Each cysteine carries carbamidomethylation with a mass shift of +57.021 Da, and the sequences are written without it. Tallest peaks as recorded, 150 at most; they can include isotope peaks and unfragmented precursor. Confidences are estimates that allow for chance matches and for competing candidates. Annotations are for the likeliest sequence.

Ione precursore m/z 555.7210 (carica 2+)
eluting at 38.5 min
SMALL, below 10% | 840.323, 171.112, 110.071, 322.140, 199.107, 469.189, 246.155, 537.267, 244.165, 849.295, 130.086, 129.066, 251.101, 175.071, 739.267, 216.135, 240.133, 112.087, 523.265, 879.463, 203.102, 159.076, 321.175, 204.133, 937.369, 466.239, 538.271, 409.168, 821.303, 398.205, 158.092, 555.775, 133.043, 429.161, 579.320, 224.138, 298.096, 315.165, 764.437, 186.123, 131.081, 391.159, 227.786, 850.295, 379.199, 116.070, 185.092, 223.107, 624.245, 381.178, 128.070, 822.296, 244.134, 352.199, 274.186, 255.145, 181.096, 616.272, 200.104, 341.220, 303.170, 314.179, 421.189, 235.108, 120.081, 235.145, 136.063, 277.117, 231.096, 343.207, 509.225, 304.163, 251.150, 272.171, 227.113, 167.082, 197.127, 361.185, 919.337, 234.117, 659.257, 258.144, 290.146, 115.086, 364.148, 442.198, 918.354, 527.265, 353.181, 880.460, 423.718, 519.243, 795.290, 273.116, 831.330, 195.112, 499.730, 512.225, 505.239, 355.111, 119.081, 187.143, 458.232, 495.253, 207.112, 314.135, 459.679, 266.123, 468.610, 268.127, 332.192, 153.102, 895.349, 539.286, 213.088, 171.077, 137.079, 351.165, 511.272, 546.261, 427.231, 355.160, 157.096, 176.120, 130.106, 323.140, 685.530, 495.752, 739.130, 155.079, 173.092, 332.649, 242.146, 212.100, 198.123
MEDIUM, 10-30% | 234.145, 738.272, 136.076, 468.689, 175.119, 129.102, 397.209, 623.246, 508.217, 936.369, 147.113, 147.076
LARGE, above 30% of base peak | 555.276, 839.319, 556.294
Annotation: y_1 at 175.12 | y_2 at 290.15 | y_3 at 421.19 | y_4 at 508.22 | y_5 at 623.25 | y_6 at 738.27 | y_7 at 839.32 | y_8 at 936.37 | y_8^2 at 468.69 | b_2 at 175.07 | b_8 at 821.30 | y_1-NH3 at 158.09 | y_2-NH3 at 273.12 | y_7-NH3 at 822.30 | y_8-H2O at 918.35 | y_8-NH3 at 919.34 | b_4-H2O at 355.16 | a_2 at 147.08 | internal PTD at 314.14 | internal PTDD at 429.16 | imm R-NH3 at 112.09 | y_1+i at 176.12 | y_8^2+i at 469.19 | y_4+i at 509.23 | y_5+i at 624.25 | y_7+i at 840.32 | y_8+i at 937.37
Leading candidate: SSPTDDSMDR (99%)
Elemental formula: C41H67N13O21S | Monoisotopic mass: 1109.4295 Da | Error: -1.9 ppm | Matched intensity: 29% | Cleavages seen: 8 of 9 | Protein match: Hsp70-binding protein 1 (Hspbp1, Q99P31) | Position in protein: 348-357 | Neutral mass: 1109.427 Da

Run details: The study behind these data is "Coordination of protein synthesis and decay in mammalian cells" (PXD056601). Biological source: Mus musculus. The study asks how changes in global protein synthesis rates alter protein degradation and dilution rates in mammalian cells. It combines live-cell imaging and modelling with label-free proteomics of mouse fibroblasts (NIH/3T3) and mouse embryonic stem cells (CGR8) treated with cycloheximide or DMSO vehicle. Digested with trypsin. Instrument = Orbitrap Exploris 480; fragmentation = HCD.